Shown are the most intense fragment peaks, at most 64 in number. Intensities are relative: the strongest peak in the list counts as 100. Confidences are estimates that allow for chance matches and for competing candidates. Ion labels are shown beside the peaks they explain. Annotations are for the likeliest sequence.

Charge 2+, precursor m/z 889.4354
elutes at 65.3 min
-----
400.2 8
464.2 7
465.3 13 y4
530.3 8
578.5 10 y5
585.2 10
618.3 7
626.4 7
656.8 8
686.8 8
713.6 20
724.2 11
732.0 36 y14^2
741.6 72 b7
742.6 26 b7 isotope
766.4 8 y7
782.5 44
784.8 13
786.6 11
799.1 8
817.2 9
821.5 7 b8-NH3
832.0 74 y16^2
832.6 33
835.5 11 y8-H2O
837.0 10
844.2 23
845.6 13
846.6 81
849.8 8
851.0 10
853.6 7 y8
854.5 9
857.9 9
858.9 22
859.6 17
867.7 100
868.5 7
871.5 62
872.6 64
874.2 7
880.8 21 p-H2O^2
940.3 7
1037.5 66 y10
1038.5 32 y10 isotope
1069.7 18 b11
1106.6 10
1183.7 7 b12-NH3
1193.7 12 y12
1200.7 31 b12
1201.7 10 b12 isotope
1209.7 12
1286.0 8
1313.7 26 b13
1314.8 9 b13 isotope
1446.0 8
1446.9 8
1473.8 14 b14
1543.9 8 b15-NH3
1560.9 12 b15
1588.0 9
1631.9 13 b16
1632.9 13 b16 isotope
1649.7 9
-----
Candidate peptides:
* DAELRGVPSSGMIC[Carbamidomethyl]SAK 99%
Mass error: +3.6 ppm | Matched intensity: 44% | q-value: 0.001 | Species: Bacillus subtilis

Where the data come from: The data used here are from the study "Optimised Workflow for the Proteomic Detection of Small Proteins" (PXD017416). The sample was obtained from Bacillus subtilis subsp. subtilis str. 168. Sample conditions: strain: 168 trp+; material: cells; extract: Lys-C digest; method: LTQ Orbitrap Elite, CID. The data were collected using CID fragmentation. Low-resolution MS/MS; allow 0.5 m/z on fragment masses.